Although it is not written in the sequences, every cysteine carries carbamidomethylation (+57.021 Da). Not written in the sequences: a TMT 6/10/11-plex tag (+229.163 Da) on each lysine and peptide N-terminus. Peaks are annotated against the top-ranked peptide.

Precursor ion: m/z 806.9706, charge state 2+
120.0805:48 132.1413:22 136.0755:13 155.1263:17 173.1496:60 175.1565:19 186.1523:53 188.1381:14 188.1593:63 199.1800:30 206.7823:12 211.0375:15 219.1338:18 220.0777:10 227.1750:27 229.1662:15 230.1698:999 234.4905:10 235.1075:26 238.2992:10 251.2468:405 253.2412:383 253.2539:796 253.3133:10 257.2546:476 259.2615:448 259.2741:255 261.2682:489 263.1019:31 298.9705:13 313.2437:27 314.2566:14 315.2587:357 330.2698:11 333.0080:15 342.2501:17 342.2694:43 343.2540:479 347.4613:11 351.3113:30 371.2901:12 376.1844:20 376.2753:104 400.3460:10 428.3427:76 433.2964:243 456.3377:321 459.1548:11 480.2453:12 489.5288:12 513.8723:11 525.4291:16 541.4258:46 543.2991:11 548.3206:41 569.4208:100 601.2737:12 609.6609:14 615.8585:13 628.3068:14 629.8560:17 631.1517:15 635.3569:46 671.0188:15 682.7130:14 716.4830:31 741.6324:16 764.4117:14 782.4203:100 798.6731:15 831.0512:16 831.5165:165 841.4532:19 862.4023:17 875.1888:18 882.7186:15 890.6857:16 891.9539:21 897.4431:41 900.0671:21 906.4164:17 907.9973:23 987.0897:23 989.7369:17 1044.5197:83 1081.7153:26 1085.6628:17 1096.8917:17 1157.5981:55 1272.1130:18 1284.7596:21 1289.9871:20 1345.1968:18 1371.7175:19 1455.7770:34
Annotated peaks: 120.0805 is immonium F, 230.1698 is whole tag, 315.2587 is a1, 343.2540 is b1, 376.1844 is int(IFD), 376.2753 is y1, 428.3427 is a2, 433.2964 is y2, 456.3377 is b2, 541.4258 is a3, 548.3206 is y3, 569.4208 is b3, 635.3569 is y4, 716.4830 is b4, 764.4117 is y5-H2O, 782.4203 is y5, 831.5165 is b5, 897.4431 is y6, 1044.5197 is y7, 1157.5981 is y8
Potential peptides:
* IIIFDFSDGK [high]
Modified residues: only the fixed ones; Formula: C71[13C]8H123N13[15N]2O20; Matched intensity: 42%; Cleavages seen: 9 of 9; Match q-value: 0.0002; Observed mass: 1611.927 Da; Order not shown by the fragments: none

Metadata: Material from Mytilus galloprovincialis was analysed. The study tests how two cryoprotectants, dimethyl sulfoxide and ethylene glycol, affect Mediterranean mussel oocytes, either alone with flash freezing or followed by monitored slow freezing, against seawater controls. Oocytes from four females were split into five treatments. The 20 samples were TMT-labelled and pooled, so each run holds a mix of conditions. The sample: material: oocytes; multiplexed conditions: seawater control, DMSO 1.5 M, ethylene glycol 1.5 M, each cryoprotectant with flash freezing or monitored slow freezing; fraction: 7. The proteins were cleaved with trypsin. What were the spectra measured on? LTQ Orbitrap Elite.